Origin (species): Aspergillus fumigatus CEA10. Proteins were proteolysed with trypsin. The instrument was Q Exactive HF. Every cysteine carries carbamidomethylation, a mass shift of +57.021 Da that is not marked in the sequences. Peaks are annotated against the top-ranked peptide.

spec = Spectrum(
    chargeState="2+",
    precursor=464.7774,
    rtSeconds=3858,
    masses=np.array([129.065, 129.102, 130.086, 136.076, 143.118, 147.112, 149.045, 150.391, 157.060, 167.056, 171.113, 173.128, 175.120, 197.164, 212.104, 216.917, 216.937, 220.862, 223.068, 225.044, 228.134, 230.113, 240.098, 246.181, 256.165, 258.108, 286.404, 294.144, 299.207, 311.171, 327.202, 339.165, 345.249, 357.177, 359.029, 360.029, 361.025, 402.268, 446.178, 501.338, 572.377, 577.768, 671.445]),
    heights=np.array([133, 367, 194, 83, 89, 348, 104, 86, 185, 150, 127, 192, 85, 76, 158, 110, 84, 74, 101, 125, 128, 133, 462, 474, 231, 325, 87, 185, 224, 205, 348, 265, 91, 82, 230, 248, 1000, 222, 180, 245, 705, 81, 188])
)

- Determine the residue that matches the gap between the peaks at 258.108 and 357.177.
  The interval measures 99.069 and matches valine (V), residue mass 99.068.

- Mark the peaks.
  147.112: y1 +K; 246.181: y2 +V; 345.249: y3 +V; 402.268: y4 +G; 501.338: y5 +V; 572.377: y6 +A; 671.445: y7 +V; 157.060: b1 +(+27.99)-Q; 258.108: b2 +T; 357.177: b3 +V; 129.102: y1-H2O; 130.086: y1-NH3; 240.098: b2-H2O; 339.165: b3-H2O; 129.065: a1; 230.113: a2; 143.118: VA-CO internal; 171.113: VA internal; 228.134: AVG internal; 256.165: VGV internal; 327.202: VAVG internal

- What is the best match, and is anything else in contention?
  (+27.99)-QTVAVGVVK - very likely

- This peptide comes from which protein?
  Elongation factor 1-alpha (TEF1, A0A229Y823), residues 430 to 438.